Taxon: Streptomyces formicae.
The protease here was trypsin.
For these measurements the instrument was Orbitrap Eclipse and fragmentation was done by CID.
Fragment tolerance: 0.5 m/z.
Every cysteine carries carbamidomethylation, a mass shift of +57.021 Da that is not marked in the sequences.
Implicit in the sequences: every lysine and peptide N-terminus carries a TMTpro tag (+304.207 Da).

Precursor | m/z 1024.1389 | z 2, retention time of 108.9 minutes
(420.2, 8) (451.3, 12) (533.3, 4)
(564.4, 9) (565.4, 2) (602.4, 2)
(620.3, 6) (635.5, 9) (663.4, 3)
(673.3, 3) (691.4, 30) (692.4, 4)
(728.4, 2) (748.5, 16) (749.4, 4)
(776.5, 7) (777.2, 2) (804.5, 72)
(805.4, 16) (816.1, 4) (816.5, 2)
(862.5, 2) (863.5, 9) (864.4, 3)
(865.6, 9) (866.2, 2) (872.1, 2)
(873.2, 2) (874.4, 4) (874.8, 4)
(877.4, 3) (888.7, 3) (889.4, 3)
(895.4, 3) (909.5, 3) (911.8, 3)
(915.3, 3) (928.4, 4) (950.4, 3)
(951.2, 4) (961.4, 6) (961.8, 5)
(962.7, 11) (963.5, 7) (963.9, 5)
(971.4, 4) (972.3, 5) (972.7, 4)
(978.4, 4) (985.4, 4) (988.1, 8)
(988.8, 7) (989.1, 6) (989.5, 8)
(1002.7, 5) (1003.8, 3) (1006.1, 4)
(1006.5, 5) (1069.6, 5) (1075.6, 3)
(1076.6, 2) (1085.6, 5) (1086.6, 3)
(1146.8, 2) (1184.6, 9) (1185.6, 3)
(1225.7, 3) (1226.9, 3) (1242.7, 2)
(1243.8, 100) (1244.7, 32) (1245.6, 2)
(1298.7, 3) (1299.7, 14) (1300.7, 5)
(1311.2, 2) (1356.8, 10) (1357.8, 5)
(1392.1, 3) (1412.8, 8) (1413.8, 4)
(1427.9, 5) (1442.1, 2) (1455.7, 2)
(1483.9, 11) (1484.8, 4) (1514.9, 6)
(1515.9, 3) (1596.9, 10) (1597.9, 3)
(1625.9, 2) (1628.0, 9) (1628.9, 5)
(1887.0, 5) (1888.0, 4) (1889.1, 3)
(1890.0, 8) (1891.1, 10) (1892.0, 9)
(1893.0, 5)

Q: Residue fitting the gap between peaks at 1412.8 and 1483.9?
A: Peak-to-peak difference 71.1; matches alanine (A), residue mass 71.0.

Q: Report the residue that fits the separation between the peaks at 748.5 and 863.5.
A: A residue mass of 115.0, that of aspartate (D), matches the observed gap of 115.0.

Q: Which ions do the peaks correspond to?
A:
451.3,y1
564.4,y2
635.5,y3
748.5,y4
863.5,y5
962.7,y6
1075.6,y7
1146.8,y8
1243.8,y9
1356.8,y10
1427.9,y11
1514.9,y12
1628.0,y13
420.2,b1
533.3,b2
620.3,b3
691.4,b4
804.5,b5
972.7,b7
1085.6,b8
1184.6,b9
1299.7,b10
1412.8,b11
1483.9,b12
1596.9,b13
1225.7,y9-H2O
602.4,b3-H2O
673.3,b4-H2O
663.4,a4
776.5,a5
565.4,y2 M+1
692.4,b4 M+1
749.4,y4 M+1
805.4,b5 M+1
864.4,y5 M+1
963.5,y6 M+1
1076.6,y7 M+1
1086.6,b8 M+1
1185.6,b9 M+1
1244.7,y9 M+1
1300.7,b10 M+1
1357.8,y10 M+1
1413.8,b11 M+1
1484.8,b12 M+1
1515.9,y12 M+1
1597.9,b13 M+1
1628.9,y13 M+1

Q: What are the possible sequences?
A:
* DISAIPALVDLALK | confident

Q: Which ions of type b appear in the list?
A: b1, b2, b3, b4, b5, b7, b8, b9, b10, b11, b12 and b13.

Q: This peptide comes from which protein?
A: Putative integral membrane protein (KY5_4878, A0A291QEF1), residues 70 to 83.